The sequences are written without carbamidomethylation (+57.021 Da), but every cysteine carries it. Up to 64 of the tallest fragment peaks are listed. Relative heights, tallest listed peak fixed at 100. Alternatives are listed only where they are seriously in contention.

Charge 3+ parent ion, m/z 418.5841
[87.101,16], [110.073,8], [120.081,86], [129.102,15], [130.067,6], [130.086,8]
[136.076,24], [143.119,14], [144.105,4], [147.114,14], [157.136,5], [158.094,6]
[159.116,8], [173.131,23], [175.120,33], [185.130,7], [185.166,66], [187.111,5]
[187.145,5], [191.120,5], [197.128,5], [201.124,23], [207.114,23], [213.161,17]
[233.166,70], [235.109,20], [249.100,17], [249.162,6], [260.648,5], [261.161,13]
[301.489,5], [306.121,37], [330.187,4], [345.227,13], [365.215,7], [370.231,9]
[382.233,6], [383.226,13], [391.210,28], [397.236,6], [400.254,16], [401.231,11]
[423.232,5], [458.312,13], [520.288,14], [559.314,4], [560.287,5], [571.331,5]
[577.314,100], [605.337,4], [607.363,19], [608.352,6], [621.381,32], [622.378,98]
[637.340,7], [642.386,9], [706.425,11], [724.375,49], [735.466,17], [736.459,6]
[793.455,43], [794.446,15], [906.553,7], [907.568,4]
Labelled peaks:
mz,ion
120.081,F immonium
129.102,y1-H2O
130.086,y1-NH3
147.114,y1
173.131,a2
201.124,b2
330.187,b3-H2O
397.236,y7^2+
607.363,y5
706.425,y6
793.455,y7
906.553,y8
Shortlist:
1. LSFISVGNK(+14.02)FK, 0.70
2. another sequence or form, 0.30
Neutral mass: 1252.730 Da

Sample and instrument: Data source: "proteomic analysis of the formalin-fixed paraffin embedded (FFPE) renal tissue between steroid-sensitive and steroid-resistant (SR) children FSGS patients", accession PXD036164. The sample comes from Homo sapiens. Proteins were cut into peptides with trypsin. The peptide ions were fragmented by HCD; the mass spectrometer was Q Exactive HF.